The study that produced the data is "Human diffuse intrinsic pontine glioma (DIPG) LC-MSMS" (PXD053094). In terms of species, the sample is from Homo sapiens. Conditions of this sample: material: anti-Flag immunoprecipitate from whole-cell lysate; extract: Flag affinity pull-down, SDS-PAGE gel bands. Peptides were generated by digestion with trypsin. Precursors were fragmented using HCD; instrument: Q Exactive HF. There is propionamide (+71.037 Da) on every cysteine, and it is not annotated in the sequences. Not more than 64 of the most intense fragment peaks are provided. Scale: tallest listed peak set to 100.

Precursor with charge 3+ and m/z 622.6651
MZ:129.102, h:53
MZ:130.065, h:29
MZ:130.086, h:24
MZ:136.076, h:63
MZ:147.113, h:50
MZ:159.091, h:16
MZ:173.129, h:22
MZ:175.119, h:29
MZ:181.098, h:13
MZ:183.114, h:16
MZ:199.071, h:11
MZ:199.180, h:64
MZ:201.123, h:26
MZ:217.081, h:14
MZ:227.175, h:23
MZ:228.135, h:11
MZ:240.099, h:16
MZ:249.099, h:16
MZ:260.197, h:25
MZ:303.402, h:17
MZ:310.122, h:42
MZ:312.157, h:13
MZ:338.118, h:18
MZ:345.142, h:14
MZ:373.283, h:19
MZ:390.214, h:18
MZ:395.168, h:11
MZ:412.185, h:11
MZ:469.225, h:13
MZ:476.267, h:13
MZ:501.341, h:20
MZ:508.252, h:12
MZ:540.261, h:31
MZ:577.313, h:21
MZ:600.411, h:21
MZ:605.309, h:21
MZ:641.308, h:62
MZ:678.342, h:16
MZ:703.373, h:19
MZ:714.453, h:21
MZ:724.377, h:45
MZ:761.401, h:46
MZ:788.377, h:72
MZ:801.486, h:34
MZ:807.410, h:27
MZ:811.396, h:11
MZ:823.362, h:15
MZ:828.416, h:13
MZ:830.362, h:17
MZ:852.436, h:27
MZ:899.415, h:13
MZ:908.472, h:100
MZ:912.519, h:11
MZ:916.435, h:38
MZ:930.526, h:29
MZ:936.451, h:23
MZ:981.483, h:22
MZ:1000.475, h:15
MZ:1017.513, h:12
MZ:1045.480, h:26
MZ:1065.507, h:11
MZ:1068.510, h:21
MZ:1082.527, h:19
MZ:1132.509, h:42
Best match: LLQHEWEESNVQILK - 0.99
Modifications: none
Formula: C84H132N22O26
Monoisotopic mass: 1864.9683 Da
Mass error: +2.8 ppm
Backbone bonds with an ion: 10 of 14
From protein: Zinc finger C3H1 domain-containing protein (ZFC3H1, O60293)
Protein's organism: Homo sapiens
Precursor neutral mass: 1864.973 Da
Residues the ladder does not order: Q3-W6
Assigned peaks:
ion	m/z
y1-H2O	129.102
y1-NH3	130.086
y1	147.113
W immonium	159.091
a2	199.180
b2	227.175
y2	260.197
y3	373.283
QHE internal	395.168
y4	501.341
LQHE internal	508.252
y5	600.411
y6	714.453
y7	801.486
b6	807.410
y13-H2O^2	811.396
y8-H2O	912.519
y8	930.526
b7	936.451
b8	1065.507